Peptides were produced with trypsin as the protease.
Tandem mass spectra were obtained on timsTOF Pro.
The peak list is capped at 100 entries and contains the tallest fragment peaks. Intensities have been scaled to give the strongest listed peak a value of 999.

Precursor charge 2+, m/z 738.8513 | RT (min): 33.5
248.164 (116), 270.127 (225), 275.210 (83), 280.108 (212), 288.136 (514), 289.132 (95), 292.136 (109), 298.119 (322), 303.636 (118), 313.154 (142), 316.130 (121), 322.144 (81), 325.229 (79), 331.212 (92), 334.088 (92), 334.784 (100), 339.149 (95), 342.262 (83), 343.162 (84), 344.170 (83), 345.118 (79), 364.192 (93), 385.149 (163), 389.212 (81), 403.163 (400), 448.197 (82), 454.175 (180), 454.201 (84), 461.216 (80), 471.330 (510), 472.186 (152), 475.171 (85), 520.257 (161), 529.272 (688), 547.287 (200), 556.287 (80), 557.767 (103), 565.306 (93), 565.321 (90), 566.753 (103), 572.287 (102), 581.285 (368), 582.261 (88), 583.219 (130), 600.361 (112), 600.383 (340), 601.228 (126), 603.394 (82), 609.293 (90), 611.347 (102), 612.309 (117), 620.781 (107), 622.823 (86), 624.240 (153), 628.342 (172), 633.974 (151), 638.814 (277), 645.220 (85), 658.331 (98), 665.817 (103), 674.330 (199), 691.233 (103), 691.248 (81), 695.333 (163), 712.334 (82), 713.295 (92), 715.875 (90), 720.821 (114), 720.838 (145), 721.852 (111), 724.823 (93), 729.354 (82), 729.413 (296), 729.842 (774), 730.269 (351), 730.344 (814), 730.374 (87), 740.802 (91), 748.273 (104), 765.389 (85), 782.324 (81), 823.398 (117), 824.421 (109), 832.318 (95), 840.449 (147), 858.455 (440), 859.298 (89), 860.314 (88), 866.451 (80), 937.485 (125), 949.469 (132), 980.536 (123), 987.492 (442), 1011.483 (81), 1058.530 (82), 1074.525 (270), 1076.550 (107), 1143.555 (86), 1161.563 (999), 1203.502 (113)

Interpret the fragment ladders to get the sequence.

Precursor m/z = 738.8513, charge = 2+, neutral mass = 1475.688 Da.

The y ladder begins at 19.018 (water plus a proton) and is read from the C-terminus:
y2 275.210: +256.192 = a mass that would fit K + K
y4 471.330: +196.120 = a gap that may be P + V (this step gives no order)
y5 600.361: +129.031 = E
y6 729.413: +129.052 = E
y7 858.455: +129.042 = E
y8 987.492: +129.037 = E
y9 1074.525: +87.033 = S
y10 1161.563: +87.038 = S
Subtract the last y ion from the whole peptide (MH+): 315.13 = a gap that may be E + W (this step gives no order)

The b series is read from the N-terminus and starts from a proton (1.007):
b2 316.130: +315.123 = a gap that may be E + W (this step gives no order)
b3 403.163: +87.033 = S
b 748.273: +345.110 = unidentified residues

These steps get as far as <gap 315.123>SSEEEE<gap 196.120><gap 256.192>, leaving the gaps open.

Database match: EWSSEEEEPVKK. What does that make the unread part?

315.123: EW, 315.122 by calculation
196.120: PV, 196.121 by calculation
256.192: KK, 256.190 by calculation
The peptide's calculated mass is 1475.678 Da.

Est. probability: 0.99
Assigned peaks:
| m/z | ion |
|---|---|
| 275.210 | y2 |
| 471.330 | y4 |
| 600.361 | y5 |
| 729.413 | y6 |
| 858.455 | y7 |
| 987.492 | y8 |
| 1074.525 | y9 |
| 1161.563 | y10 |
| 581.285 | y10++ |
| 674.330 | y11++ |
| 316.130 | b2 |
| 403.163 | b3 |
| 748.273 | b6 |
| 840.449 | y7-H2O |
| 1143.555 | y10-H2O |
| 572.287 | y10-H2O++ |
| 665.817 | y11-NH3++ |
| 298.119 | b2-H2O |
| 385.149 | b3-H2O |
| 472.186 | b4-H2O |
| 601.228 | b5-H2O |
| 730.269 | b6-H2O |
| 859.298 | b7-H2O |
| 288.136 | a2 |
| 729.842 | precursor-H2O++ |
| 730.344 | precursor-NH3++ |